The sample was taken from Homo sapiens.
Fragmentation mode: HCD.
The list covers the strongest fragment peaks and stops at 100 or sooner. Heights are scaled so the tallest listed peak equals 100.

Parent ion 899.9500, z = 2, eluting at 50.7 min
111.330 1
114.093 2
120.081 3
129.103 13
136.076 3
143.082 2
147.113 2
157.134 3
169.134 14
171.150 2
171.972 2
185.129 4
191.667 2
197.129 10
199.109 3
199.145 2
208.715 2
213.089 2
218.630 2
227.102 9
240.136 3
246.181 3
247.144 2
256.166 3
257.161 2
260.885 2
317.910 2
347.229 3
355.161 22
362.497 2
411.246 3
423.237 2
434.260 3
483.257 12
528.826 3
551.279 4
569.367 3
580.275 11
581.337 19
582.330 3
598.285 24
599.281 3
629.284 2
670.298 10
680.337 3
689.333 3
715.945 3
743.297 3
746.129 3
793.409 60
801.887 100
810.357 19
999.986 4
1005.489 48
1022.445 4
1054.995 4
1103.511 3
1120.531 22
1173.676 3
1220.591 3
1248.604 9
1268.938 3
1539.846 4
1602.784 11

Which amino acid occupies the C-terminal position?
K = lysine.

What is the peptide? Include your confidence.
PVPEQKDPDPDFSTVK 99%

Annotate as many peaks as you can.
120.081 (F immonium), 129.103 (y1-H2O), 147.113 (y1), 169.134 (a2), 197.129 (b2), 199.109 (internal PE-CO), 213.089 (internal DP), 227.102 (internal PE), 246.181 (y2), 257.161 (internal QK), 347.229 (y3), 355.161 (internal PEQ), 434.260 (y4), 483.257 (internal PEQK), 551.279 (b5), 598.285 (internal PEQKD), 793.409 (y7), 801.887 (y14(2+)), 1005.489 (y9), 1248.604 (y11)

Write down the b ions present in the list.
b2 and b5.

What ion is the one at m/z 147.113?
The peak at m/z 147.113 comes from y1, that is, the last residue (K), charge 1+.

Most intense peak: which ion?
The peak at m/z 801.887 belongs to y14(2+), i.e. the last 14 residues (PEQKDPDPDFSTVK), charge 2+.

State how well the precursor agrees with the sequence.
We calculate m/z 899.9465, so the error is +3.9 ppm.